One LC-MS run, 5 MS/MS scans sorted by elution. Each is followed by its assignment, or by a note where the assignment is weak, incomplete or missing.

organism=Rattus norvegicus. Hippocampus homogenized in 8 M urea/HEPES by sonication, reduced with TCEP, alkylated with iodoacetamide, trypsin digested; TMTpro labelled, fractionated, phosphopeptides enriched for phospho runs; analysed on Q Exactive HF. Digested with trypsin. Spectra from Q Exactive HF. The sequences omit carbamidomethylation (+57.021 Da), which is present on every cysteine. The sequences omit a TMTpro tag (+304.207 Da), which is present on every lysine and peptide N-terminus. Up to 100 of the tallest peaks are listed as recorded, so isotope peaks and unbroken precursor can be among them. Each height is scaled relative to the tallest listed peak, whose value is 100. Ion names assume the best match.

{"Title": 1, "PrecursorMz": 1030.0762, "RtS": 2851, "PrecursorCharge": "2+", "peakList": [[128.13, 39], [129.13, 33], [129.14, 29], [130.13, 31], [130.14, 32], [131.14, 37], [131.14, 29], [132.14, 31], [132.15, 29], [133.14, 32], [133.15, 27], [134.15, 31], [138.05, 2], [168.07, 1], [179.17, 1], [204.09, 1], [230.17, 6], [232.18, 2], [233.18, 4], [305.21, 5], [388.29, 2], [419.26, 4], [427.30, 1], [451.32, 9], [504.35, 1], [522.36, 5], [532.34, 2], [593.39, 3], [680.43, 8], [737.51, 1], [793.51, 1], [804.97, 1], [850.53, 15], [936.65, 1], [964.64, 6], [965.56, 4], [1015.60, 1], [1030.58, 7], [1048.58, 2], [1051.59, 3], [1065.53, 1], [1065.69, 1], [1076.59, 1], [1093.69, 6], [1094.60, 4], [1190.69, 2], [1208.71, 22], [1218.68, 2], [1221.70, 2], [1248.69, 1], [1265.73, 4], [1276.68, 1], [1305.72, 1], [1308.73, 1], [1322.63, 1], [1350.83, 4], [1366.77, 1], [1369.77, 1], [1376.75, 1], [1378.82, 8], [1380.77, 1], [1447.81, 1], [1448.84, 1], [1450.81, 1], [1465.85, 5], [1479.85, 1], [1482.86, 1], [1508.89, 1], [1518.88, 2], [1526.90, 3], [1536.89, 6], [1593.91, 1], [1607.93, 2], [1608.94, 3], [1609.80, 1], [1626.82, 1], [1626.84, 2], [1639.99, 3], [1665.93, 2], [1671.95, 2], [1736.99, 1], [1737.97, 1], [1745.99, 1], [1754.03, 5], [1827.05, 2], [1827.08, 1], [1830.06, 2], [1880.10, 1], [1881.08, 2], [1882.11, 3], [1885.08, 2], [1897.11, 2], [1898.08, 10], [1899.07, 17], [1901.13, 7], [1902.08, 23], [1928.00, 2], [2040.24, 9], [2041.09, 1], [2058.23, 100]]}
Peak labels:
  451.32 y1
  1065.53 y6
  1322.63 y8
  737.51 b1
  1276.68 b5
  1248.69 a5
  305.21 intact tag
  128.13 reporter
  129.13 reporter
  129.14 reporter
  130.13 reporter
  130.14 reporter
  131.14 reporter
  131.14 reporter
  132.14 reporter
  132.15 reporter
  133.14 reporter
  133.15 reporter
  134.15 reporter
Call: KQEMEAFNK and a sodium ion in place of a proton (+21.982 Da), position not fixed by the fragments, probability 40%; something unlisted, probability 60%
Neutral mass: 2058.138 Da

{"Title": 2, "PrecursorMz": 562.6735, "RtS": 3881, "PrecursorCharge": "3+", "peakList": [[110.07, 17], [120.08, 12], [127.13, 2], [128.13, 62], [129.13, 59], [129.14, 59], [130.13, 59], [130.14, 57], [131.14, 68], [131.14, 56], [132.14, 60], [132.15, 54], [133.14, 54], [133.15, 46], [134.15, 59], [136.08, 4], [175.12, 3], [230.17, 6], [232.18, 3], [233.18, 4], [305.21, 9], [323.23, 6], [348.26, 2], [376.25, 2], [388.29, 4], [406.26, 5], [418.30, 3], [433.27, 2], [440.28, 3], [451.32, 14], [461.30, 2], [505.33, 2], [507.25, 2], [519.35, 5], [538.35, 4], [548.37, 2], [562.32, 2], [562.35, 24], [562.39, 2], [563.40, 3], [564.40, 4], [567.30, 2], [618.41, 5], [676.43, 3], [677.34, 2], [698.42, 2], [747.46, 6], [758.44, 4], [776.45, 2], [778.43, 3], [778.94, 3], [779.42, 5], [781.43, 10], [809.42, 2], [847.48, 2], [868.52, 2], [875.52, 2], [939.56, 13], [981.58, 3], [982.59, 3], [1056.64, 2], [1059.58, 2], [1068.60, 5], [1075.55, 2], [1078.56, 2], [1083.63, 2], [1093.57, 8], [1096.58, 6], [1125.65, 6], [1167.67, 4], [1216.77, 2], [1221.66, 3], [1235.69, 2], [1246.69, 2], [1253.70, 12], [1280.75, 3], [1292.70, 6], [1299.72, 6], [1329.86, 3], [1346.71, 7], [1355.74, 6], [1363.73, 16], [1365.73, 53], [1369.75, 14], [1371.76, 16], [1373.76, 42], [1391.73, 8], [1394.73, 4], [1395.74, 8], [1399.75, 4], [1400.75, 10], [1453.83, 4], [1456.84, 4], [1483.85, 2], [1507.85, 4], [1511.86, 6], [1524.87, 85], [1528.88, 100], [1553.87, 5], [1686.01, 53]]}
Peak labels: none made
Call: no peptide assigned
Neutral mass: 1684.999 Da

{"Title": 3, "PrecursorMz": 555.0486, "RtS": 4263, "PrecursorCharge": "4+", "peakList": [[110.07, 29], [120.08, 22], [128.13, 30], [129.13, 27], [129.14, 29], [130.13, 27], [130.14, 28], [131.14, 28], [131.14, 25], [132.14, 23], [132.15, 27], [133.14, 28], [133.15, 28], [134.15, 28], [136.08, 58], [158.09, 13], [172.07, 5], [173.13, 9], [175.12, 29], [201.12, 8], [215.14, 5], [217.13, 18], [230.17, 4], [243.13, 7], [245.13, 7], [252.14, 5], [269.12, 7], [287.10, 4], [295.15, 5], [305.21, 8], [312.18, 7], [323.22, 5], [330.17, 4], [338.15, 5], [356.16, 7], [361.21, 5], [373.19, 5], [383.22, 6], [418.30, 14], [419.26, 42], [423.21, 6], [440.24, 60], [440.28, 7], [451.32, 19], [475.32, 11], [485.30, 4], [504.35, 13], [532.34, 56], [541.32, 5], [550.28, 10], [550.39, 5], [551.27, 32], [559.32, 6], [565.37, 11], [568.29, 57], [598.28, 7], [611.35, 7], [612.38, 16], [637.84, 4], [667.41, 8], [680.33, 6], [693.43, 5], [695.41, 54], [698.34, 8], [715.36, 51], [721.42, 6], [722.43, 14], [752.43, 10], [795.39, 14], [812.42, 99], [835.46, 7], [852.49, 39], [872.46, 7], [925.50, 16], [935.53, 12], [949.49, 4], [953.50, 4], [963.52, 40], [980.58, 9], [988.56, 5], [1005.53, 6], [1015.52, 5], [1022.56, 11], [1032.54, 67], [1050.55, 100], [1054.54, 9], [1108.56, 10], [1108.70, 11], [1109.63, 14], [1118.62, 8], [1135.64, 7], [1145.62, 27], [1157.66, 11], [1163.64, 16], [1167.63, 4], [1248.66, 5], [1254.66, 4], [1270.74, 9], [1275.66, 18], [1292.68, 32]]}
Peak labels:
  175.12 y1
  312.18 y2
  383.22 y3
  440.24 y4
  568.29 y5
  715.36 y6
  812.42 y7
  925.50 y8
  1054.54 y9
  1167.63 y10
  1254.66 y11
  419.26 b1
  532.34 b2
  695.41 b3
  752.43 b4
  835.46 b5
  963.52 b6
  1050.55 b7
  1163.64 b8
  1292.68 b9
  158.09 y1-17
  295.15 y2-17
  423.21 y4-17
  551.27 y5-17
  698.34 y6-17
  795.39 y7-17
  1032.54 b7-18
  1145.62 b8-18
  1275.66 b9-17
  504.35 a2
  667.41 a3
  935.53 a6
  1022.56 a7
  1135.64 a8
  173.13 internal SL-28
  201.12 internal SL
  215.14 internal LE-28
  217.13 internal PF-28
  243.13 internal LE
  245.13 internal PF
  269.12 internal GT(-18.01)Q
  330.17 internal SLE
  356.16 internal GT(-18.01)QS
  373.19 internal PFQ
  110.07 immonium H
  120.08 immonium F
  136.08 immonium Y
  305.21 intact tag
  128.13 reporter
  129.13 reporter
  129.14 reporter
  130.13 reporter
  130.14 reporter
  131.14 reporter
  131.14 reporter
  132.14 reporter
  132.15 reporter
  133.14 reporter
  133.15 reporter
  134.15 reporter
Call: NLYGT(-18.01)QSLELPFQGAHR, probability 85%; something unlisted, probability 15%
Formula: C94[13C]7H154N26[15N]2O28 | Monoisotopic mass: 2216.1663 Da | Neutral mass: 2216.165 Da | Residues the ladder does not order: none

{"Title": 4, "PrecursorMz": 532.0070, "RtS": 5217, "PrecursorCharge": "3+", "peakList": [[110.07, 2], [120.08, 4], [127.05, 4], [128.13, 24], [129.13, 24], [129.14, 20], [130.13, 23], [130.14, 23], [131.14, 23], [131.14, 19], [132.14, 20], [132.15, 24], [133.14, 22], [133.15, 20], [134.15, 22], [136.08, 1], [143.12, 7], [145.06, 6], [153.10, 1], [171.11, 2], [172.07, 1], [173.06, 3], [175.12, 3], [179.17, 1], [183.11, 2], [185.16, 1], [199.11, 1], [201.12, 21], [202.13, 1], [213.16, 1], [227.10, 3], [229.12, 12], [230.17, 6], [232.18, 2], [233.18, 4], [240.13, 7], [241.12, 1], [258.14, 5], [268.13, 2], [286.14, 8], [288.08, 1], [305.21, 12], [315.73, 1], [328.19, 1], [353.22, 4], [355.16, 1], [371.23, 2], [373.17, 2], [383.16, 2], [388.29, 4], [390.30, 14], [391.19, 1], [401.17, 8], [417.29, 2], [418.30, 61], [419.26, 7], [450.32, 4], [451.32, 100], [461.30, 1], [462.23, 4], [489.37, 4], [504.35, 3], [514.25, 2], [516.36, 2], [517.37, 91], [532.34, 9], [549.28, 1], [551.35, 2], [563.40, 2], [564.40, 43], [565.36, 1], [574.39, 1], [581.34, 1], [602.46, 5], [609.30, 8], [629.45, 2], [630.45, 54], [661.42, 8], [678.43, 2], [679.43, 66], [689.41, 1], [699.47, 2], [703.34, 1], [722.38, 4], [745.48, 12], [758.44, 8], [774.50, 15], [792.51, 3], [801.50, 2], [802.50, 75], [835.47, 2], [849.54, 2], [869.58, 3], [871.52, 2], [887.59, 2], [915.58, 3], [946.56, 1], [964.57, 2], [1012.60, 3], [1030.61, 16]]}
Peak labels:
  451.32 y1
  564.40 y2
  679.43 y3
  792.51 y4
  849.54 y5
  964.57 y6
  418.30 b1
  517.37 b2
  630.45 b3
  745.48 b4
  802.50 b5
  915.58 b6
  1030.61 b7
  661.42 y3-18
  774.50 y4-18
  946.56 y6-18
  1012.60 b7-18
  390.30 a1
  489.37 a2
  602.46 a3
  887.59 a6
  143.12 internal GI-28
  145.06 internal N(+0.98)G-28
  171.11 internal GI
  173.06 internal N(+0.98)G
  185.16 internal VL-28
  201.12 internal LN(+0.98)-28
  213.16 internal VL
  229.12 internal LN(+0.98)
  286.14 internal LN(+0.98)G
  328.19 internal VLN(+0.98)
  401.17 internal N(+0.98)GID
  305.21 intact tag
  128.13 reporter
  129.13 reporter
  129.14 reporter
  130.13 reporter
  130.14 reporter
  131.14 reporter
  131.14 reporter
  132.14 reporter
  132.15 reporter
  133.14 reporter
  133.15 reporter
  134.15 reporter
  202.13 internal LN(+0.98)-28 13C
Call: IVLN(+0.98)GIDLK, probability 99%
Formula: C61[13C]14H130N12[15N]4O20 | Monoisotopic mass: 1592.9998 Da | From protein: UDP-N-acetylglucosamine--peptide N-acetylglucosaminyltransferase 110 kDa subunit (Ogt, P56558) | Neutral mass: 1592.999 Da | Residues the ladder does not order: none

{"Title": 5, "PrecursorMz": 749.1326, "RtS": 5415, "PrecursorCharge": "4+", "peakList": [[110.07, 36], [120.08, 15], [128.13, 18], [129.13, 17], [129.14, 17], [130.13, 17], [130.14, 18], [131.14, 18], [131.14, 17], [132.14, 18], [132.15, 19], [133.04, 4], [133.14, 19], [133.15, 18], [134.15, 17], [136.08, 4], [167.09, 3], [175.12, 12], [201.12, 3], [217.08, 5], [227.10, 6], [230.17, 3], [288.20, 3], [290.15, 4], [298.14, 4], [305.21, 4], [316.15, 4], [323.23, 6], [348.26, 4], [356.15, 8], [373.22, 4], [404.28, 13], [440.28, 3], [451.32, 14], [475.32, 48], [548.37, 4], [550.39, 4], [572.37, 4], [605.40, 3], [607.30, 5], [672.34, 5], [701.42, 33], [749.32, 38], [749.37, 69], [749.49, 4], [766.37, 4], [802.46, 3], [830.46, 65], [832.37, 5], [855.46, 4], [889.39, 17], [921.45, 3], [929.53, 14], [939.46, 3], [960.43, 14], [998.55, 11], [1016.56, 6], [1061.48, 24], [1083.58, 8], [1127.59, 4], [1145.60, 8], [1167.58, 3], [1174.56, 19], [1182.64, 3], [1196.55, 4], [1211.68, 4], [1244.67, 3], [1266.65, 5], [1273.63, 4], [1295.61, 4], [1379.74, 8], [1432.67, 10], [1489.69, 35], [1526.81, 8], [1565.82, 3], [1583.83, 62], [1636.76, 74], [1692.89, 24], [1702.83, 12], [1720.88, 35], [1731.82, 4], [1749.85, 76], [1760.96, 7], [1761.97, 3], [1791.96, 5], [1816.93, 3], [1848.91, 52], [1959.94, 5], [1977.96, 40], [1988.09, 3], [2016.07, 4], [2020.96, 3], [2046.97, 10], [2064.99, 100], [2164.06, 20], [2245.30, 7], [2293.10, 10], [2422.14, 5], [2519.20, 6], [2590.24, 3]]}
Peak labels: none made
Call: no reliable match
Neutral mass: 2992.501 Da